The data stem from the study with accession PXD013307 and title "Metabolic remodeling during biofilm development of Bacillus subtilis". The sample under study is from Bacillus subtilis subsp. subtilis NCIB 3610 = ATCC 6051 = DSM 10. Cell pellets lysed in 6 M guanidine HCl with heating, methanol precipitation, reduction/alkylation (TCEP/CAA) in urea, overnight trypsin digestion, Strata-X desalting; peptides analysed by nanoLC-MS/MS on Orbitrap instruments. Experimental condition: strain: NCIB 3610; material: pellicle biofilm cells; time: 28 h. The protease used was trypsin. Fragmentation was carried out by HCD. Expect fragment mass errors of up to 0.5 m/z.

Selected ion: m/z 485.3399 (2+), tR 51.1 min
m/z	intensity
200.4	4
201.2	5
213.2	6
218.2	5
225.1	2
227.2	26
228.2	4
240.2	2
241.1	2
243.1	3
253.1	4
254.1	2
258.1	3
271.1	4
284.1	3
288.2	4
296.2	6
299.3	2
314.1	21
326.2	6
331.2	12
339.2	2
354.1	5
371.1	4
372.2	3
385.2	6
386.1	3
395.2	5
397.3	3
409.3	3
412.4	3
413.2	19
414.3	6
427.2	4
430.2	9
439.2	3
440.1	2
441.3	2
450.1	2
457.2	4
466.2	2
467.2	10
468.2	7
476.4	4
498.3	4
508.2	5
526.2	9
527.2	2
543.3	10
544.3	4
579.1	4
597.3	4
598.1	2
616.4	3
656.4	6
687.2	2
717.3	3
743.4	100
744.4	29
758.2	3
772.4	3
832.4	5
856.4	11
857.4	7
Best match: IISIIVLAK (high, 99%)
Modified residues: none | Elemental formula: C47H88N10O11 | Calculated mass: 968.6634 Da | Precursor error: +1.9 ppm | Matched intensity: 64% | Protein match: Putative cysteine ligase BshC (bshC, P55342) | Residues: 106-114 | Organism: Bacillus subtilis | Order not shown by the fragments: A8-K9
Fragment annotation:
743.4  y7
744.4  y7+i
227.2  b2
314.1  b3
413.2  y4-NH3
331.2  y3
856.4  y8
543.3  y5
430.2  y4
526.2  y5-NH3
857.4  y8+i
296.2  b3-H2O
656.4  y6
414.3  y4-NH3+i
218.2  y2
427.2  b4
544.3  y5+i
409.3  b4-H2O
527.2  y5-NH3+i